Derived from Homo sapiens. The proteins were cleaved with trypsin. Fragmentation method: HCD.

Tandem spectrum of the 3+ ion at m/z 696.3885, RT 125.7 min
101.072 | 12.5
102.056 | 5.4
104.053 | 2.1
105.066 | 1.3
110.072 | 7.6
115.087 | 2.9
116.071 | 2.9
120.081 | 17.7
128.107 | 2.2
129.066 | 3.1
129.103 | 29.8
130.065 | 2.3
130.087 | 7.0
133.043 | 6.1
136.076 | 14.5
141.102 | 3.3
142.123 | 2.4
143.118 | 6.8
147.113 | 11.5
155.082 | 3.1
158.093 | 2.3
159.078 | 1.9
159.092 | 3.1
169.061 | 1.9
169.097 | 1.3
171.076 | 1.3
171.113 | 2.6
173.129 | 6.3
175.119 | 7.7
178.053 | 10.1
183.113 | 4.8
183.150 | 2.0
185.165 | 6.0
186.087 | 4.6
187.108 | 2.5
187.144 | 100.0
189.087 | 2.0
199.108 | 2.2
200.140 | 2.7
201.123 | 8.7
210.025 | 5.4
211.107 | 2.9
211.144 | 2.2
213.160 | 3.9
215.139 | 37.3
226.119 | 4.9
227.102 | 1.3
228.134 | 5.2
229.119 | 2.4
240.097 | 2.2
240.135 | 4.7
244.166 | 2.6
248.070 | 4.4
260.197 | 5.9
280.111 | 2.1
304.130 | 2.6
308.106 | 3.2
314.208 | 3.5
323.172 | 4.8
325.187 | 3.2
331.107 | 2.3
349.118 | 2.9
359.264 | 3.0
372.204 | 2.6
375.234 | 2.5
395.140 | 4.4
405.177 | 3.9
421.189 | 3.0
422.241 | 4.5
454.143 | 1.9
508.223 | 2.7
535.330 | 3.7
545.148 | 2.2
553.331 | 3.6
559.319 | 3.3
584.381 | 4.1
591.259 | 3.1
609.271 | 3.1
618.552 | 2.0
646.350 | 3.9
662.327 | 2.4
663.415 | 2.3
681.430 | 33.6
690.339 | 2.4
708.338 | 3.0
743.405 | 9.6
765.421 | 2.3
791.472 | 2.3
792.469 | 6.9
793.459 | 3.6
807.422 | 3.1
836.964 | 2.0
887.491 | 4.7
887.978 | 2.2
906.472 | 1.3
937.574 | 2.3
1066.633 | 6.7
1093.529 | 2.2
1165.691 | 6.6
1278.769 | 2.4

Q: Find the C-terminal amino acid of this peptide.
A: Lysine, symbol K.

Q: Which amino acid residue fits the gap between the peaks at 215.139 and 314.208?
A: With a residue mass of 99.068, valine (V) matches the gap of 99.069.

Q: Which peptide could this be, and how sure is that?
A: TLVTSC[Carbamidomethyl]FLVEKQPPQVLK - confident, 99%

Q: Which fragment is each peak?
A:
mz,ion
147.113,y1
260.197,y2
359.264,y3
244.166,y4^2
584.381,y5
681.430,y6
937.574,y8
1066.633,y9
1165.691,y10
1278.769,y11
836.964,y14^2
887.491,y15^2
215.139,b2
314.208,b3
662.327,b6
129.103,y1-H2O
130.087,y1-NH3
792.469,y7-NH3
743.405,b13-H2O^2
187.144,a2
171.076,TS-H2O internal
173.129,VT-CO internal
183.113,VT-H2O internal
185.165,LV-CO internal
189.087,TS internal
200.140,QV-CO internal
201.123,VT internal
211.107,VE-H2O internal
213.160,LV internal
226.119,QP internal
228.134,QV internal
229.119,VE internal
248.070,SC[Carbamidomethyl] internal
280.111,C[Carbamidomethyl]F-CO internal
308.106,C[Carbamidomethyl]F internal
323.172,QPP internal
325.187,PQV internal
331.107,TSC[Carbamidomethyl]-H2O internal
349.118,TSC[Carbamidomethyl] internal
395.140,SC[Carbamidomethyl]F internal
421.189,C[Carbamidomethyl]FL internal
422.241,PPQV internal
508.223,SC[Carbamidomethyl]FL internal
101.072,imm. Q
102.056,imm. E
120.081,imm. F
133.043,imm. C(cam)

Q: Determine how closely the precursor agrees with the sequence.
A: m/z calculated: 696.3905. Resulting error: -2.9 ppm.

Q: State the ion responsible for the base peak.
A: Ion: a2. m/z: 187.144. Corresponds to the first 2 residues (TL), charge 1+, minus CO.

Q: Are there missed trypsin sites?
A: 1, located after K11.

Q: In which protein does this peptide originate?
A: Signal transducer and activator of transcription 6 (STAT6, P42226), residues 267 to 284.